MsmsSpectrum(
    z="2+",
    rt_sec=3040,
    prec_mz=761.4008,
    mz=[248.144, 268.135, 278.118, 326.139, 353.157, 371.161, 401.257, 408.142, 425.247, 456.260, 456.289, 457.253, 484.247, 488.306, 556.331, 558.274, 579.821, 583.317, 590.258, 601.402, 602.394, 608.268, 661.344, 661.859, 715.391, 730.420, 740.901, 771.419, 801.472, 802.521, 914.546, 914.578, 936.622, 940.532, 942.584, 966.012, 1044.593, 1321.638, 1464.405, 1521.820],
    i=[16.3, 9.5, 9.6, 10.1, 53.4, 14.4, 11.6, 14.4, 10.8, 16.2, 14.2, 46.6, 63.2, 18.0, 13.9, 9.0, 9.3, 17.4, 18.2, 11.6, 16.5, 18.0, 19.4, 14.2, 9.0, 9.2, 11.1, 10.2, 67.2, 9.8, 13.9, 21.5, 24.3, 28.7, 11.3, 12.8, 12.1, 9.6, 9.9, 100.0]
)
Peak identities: y4 (488.306) | y6 +EL (730.420) | y7 +A (801.472) | y8 +I (914.546) | y10^2 +DE (579.821) | y11^2 +Y (661.344) | b5 (608.268) | b5-H2O (590.258)
Proposed peptide: SIYDEIAELANKR
Confidence: 90%
PTMs: none
Monoisotopic mass: 1520.7835 Da
Precursor error: +2.3 ppm
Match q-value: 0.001
Observed mass: 1520.787 Da

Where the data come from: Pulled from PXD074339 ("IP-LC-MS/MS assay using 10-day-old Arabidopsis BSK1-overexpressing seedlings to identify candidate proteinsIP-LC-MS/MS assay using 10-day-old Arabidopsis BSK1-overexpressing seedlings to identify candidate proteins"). Sample organism: Arabidopsis thaliana. The sample: material: seedlings; time: 10 days; extract: anti-GFP immunoprecipitation. Digestion enzyme: trypsin. Peptides were fragmented with CID and the spectra were recorded on timsTOF Pro.